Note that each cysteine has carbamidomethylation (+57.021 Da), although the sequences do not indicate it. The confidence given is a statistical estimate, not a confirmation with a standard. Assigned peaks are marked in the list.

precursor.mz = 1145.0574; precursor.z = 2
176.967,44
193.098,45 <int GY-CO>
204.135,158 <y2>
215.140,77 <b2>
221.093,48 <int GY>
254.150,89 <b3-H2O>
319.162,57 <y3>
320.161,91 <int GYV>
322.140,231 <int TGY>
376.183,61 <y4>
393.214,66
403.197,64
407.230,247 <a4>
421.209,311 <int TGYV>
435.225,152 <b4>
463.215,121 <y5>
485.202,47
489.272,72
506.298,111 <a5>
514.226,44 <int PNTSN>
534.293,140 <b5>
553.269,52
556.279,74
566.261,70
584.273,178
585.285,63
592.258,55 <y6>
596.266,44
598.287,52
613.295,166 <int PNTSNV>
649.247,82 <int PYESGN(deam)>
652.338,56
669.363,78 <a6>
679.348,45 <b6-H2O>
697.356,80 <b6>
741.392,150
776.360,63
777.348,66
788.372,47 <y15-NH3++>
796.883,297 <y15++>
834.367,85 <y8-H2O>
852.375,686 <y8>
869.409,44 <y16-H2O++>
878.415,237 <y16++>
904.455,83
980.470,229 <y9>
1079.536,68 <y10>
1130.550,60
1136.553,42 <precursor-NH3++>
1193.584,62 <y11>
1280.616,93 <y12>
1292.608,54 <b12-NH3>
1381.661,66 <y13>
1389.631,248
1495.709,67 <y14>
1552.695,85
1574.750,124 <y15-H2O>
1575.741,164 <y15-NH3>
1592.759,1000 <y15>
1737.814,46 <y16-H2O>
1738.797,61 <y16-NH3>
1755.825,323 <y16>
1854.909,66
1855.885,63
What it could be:
1. ITGYVYPNTSNVKPYESGN(deam)GK: secure
Elemental formula: C102H153N25O35; Calculated monoisotopic mass: 2288.0961 Da; Mass error: +1.8 ppm; Bond coverage: 16 of 20; From protein: Uncharacterized protein (PBR_0667, D8DZR0); Taxon: Segatella baroniae; Precursor neutral mass: 2288.100 Da

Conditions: Derived from Segatella baroniae B14. The proteins were cleaved with trypsin. Instrument: Q Exactive HF, HCD.